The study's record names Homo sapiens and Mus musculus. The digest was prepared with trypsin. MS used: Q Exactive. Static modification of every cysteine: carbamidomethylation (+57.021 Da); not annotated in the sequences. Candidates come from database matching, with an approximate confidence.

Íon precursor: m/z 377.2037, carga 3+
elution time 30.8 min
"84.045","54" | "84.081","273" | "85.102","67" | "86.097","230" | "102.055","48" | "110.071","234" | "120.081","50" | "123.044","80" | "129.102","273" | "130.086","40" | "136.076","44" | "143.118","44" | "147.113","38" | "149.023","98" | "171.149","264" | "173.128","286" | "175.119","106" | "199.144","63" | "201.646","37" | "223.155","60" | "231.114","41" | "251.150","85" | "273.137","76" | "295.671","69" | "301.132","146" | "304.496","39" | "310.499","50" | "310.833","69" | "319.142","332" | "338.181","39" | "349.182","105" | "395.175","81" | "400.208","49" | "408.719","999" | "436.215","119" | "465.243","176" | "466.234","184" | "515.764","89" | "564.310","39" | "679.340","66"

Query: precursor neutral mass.
It comes to 1128.589 Da, via (m/z − 1.00728) × 3.

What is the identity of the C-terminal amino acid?
Arginine (R).

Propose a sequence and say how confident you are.
SLHLDKSSSR
Match probability: 99%

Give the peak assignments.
[(84.081, "imm(K-NH3)"), (86.097, "imm(L/I)"), (110.071, "imm(H)"), (173.128, "a2"), (175.119, "y1"), (310.499, "y8+++"), (338.181, "b3"), (349.182, "y3"), (436.215, "y4"), (465.243, "y8++"), (564.310, "y5"), (679.340, "y6")]